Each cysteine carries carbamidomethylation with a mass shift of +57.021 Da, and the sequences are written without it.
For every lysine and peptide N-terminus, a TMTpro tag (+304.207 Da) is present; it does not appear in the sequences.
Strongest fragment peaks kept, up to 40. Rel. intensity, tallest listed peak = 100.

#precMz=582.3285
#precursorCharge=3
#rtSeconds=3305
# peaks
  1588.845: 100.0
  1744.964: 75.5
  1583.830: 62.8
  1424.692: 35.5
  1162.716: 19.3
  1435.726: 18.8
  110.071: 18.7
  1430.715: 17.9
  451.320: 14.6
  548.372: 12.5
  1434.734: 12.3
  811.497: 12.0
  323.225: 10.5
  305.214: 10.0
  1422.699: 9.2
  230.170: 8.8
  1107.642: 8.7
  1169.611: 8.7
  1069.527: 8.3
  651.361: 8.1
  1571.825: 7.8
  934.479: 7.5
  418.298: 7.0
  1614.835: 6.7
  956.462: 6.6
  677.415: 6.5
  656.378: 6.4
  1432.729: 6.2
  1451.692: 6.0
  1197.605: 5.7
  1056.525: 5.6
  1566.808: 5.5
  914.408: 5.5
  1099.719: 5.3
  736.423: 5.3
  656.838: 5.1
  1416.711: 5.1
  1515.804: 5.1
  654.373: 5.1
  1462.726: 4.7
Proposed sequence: IGNTEDGALPK, carrying a sodium ion in place of a proton (+21.982 Da) at an undetermined site
Probability correct: 0.40
Ions assigned:
mz,ion
1744.964,prec
451.320,y1
548.372,y2
305.214,cleaved tag
1169.611,a9
418.298,b1
956.462,b6
1197.605,b9

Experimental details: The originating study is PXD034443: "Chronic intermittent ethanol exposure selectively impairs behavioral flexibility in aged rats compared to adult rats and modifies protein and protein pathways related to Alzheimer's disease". Sample organism: Rattus norvegicus. Recorded for this sample: material: hippocampus; time: young adult (8 weeks old at start); tmt mix: ethanol gavage and water gavage rats; fraction: 24. Protein cleavage by trypsin. MS instrument: Q Exactive HF.